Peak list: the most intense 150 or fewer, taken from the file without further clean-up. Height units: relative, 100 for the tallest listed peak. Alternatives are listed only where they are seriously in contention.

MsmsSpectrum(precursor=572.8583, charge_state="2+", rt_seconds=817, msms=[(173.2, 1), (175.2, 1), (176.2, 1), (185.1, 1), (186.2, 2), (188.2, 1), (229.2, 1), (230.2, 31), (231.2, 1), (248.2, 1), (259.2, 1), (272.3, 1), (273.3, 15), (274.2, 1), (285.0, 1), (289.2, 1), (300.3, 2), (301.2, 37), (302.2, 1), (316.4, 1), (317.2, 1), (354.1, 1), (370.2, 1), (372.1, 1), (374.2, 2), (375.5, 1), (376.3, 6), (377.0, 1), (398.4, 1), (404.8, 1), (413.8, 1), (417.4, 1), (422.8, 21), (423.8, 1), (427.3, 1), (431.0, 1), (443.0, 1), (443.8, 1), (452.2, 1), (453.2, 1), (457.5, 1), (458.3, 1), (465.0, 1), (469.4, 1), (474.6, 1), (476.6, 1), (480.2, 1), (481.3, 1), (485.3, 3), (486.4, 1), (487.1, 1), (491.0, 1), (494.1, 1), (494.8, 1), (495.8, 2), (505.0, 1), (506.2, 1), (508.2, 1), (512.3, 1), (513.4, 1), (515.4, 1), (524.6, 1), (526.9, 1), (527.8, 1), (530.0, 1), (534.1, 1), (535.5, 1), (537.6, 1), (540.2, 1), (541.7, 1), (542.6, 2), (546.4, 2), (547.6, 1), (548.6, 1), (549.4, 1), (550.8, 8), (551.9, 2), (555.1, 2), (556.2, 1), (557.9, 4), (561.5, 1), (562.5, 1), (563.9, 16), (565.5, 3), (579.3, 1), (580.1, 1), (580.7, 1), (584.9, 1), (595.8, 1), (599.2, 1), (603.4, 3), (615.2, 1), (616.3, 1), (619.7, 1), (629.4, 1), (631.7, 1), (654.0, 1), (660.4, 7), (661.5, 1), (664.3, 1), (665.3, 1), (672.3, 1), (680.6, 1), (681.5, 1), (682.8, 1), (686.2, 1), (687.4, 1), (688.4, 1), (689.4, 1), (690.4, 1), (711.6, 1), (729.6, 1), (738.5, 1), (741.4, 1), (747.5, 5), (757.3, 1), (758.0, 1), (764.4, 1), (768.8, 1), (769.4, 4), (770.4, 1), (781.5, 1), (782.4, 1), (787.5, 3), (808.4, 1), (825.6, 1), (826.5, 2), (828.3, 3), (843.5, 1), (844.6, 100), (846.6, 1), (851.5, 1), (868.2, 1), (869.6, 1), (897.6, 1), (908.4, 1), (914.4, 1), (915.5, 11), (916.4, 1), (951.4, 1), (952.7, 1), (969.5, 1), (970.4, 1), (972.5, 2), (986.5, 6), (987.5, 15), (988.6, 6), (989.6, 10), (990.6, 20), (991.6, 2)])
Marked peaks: a1 273.3; b1 301.2; y1 376.3; y6²⁺ 422.8; b3 485.3; b3+i 486.4; y2 546.4; parent-H2O²⁺ 563.9; y3 603.4; y4 660.4; y4+i 661.5; y5 747.5; b6 769.4; b6+i 770.4; y6 844.6
Call: [+229.1629]-APSGGK[+42.0106]K[+229.1629] - 99%
Molecular formula: C45[13C]8H91N11[15N]2O14; Calculated mass: 1143.7018 Da; Mass error: +0.3 ppm; Explained intensity: 50%; Backbone bonds with an ion: 6 of 6; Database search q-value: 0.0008; Protein match: Histone H2AX (H2AX, P16104); Precursor neutral mass: 1143.702 Da; Order not fixed by the main ion series: none

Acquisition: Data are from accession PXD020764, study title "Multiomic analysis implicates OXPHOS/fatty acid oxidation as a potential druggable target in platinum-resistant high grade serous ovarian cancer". Sample origin: Homo sapiens. Sample details: material: cells; health: high grade serous ovarian cancer; extract: acetyl-lysine peptide enrichment (acetylome); multiplexed conditions: cell line pairs (platinum-sensitive and resistant), carboplatin 8 h, 24 h or vehicle, plus bridge channel. The peptides result from digestion with trypsin. Acquired on Orbitrap Fusion with CID. MS2 resolution: low (0.5 m/z tolerance).